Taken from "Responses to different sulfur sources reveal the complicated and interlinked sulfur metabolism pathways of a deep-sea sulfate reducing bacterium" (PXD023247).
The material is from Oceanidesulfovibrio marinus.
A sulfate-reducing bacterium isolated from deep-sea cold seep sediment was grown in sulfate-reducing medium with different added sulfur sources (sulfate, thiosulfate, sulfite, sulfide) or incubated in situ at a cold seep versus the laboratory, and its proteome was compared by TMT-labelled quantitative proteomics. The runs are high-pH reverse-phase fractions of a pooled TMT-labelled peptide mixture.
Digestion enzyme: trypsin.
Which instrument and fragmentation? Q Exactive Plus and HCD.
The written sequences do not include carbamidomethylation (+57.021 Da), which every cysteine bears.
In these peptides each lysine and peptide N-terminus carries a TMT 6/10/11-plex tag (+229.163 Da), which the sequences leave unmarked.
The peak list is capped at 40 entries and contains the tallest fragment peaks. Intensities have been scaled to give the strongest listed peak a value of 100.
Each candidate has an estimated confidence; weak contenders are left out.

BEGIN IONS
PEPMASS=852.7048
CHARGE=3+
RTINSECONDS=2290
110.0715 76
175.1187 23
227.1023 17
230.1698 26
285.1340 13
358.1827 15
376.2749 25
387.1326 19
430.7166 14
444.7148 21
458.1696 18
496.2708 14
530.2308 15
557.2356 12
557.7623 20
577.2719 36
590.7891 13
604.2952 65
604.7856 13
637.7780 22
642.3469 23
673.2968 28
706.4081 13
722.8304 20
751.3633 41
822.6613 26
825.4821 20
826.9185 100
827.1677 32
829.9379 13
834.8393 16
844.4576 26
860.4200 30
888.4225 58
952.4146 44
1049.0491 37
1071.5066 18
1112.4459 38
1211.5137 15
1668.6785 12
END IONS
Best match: MQDFHPECAVCPYDWSER
Confidence: very high
Modifications: only the fixed ones; Formula: C108[13C]4H159N28[15N]O34S3; Theoretical neutral mass: 2555.0871 Da; Precursor error: +2.1 ppm; Cleavages seen: 10 of 17; Source protein: DUF1847 domain-containing protein (DQK91_04405, A0A6P1ZKR5); Location: 1-18
Peak labels:
immonium H 110.0715
y1 175.1187
int(PE) 227.1023
intact tag 230.1698
int(FH) 285.1340
int(PEC) 387.1326
b5^2 444.7148
int(PECA) 458.1696
int(PECAV) 557.2356
b7^2 557.7623
y4 577.2719
b3 604.2952
b8^2 637.7780
b9^2 673.2968
b10^2 722.8304
b4 751.3633
y13^2 834.8393
b5 888.4225
y7 952.4146
y8 1112.4459
y9 1211.5137
y13 1668.6785